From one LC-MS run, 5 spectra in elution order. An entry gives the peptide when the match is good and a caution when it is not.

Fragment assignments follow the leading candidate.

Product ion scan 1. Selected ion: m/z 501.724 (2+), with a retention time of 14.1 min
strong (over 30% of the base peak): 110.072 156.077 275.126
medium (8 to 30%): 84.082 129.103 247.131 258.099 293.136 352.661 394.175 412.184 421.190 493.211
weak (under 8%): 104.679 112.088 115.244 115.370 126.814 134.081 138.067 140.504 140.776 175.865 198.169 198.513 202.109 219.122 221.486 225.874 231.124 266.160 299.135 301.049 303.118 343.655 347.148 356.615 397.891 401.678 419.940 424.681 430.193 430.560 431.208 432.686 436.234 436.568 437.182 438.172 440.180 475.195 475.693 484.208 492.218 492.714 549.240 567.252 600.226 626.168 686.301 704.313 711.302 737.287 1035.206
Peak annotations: none
Putative peptide: not identified

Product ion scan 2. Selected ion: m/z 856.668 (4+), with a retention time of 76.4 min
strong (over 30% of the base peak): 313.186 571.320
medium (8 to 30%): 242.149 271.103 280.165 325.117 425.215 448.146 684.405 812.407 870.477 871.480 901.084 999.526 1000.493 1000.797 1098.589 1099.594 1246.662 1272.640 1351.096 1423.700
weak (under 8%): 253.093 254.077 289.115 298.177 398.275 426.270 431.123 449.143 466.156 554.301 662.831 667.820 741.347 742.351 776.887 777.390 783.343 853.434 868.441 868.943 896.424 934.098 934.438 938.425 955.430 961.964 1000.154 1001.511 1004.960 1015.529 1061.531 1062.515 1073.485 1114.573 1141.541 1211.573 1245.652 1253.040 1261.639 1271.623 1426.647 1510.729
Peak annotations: none
Putative peptide: not identified

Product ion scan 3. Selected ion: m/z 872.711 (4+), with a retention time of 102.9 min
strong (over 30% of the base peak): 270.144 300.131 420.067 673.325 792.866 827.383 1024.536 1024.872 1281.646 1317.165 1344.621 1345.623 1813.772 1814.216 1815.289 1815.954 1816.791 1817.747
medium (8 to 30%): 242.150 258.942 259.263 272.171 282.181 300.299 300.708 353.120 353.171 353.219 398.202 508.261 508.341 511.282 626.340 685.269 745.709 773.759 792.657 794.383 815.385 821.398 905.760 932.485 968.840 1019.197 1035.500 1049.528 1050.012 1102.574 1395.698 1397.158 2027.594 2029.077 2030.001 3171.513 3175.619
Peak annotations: none
Putative peptide: no peptide assigned

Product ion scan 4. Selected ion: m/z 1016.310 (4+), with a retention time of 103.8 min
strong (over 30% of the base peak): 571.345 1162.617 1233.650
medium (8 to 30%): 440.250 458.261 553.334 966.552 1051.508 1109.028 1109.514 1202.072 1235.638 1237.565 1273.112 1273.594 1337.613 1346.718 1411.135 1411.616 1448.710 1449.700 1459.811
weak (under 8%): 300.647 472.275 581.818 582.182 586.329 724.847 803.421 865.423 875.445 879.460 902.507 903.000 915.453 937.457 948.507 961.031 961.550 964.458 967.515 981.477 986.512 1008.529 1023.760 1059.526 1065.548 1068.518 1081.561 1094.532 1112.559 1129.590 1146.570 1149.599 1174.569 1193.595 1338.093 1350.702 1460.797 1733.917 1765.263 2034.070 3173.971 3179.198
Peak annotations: none
Putative peptide: not identified

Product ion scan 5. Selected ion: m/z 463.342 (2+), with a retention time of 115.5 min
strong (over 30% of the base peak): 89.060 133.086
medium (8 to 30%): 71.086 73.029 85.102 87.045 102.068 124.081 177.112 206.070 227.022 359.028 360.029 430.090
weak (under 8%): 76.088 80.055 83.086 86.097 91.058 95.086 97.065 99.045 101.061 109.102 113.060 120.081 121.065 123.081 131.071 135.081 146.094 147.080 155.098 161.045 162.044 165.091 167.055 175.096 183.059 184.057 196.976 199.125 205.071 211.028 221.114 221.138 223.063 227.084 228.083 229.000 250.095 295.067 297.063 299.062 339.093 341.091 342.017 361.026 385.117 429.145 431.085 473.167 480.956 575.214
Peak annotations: none
Putative peptide: unknown

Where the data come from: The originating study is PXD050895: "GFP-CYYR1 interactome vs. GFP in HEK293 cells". Taxonomy: Homo sapiens. GFP-Trap pull-down from transfected HEK293 lysates, on-bead trypsin/LysC digestion, C18 StageTip desalting; nanoLC (50 cm C18, 91 min gradient) on Q Exactive HF-X, data-dependent top-20 HCD, label-free quantification. Sample details: strain: HEK293; material: cell lysate; extract: GFP-Trap affinity pull-down. Digestion enzyme: trypsin. The mass spectrometer used was Q Exactive HF-X, with HCD as the fragmentation method.